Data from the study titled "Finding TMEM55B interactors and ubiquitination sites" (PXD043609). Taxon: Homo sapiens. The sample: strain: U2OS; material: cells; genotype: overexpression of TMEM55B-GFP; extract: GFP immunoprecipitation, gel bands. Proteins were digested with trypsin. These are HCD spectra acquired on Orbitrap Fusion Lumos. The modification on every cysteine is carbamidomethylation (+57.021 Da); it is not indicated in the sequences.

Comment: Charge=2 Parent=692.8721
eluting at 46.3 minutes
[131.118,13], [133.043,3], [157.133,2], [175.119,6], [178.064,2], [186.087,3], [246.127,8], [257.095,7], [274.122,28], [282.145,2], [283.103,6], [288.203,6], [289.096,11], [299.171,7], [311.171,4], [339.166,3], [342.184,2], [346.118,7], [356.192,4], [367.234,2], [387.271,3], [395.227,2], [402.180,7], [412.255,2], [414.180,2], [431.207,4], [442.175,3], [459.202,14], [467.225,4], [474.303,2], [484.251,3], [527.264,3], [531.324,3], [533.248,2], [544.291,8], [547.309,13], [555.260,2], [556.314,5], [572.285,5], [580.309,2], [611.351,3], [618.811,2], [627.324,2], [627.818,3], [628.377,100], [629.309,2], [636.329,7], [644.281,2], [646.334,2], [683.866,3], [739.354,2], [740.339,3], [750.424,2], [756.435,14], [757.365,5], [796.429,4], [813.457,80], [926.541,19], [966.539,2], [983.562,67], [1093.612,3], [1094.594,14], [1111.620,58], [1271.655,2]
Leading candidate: LCQGLGQPGSVLR - 0.99
Modifications: only the fixed ones
Theoretical neutral mass: 1383.7293 Da
Cleavages seen: 12 of 12
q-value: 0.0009
Species: Homo sapiens
Neutral mass: 1383.730 Da
Termini: one end was not made by the enzyme
Order not shown by the fragments: none
Peaks accounted for:
133.043 → imm. C(cam)
175.119 → y1
186.087 → internal QG
246.127 → a2
274.122 → b2
288.203 → y2
289.096 → internal CQ
299.171 → internal QGL
346.118 → internal CQG
356.192 → internal QGLG
387.271 → y3
402.180 → b3
431.207 → a4
442.175 → b4-NH3
459.202 → b4
474.303 → y4
531.324 → y5
544.291 → a5
547.309 → y11-H2O 2+
555.260 → b5-NH3
556.314 → y11 2+
572.285 → b5
611.351 → y6-NH3
627.324 → y12-H2O 2+
627.818 → y12-NH3 2+
628.377 → y6
629.309 → b6
636.329 → y12 2+
683.866 → p-H2O 2+
739.354 → b7-H2O
740.339 → b7-NH3
756.435 → y7
757.365 → b7
796.429 → y8-NH3
813.457 → y8
926.541 → y9
966.539 → y10-NH3
983.562 → y10
1093.612 → y11-H2O
1094.594 → y11-NH3
1111.620 → y11
1271.655 → y12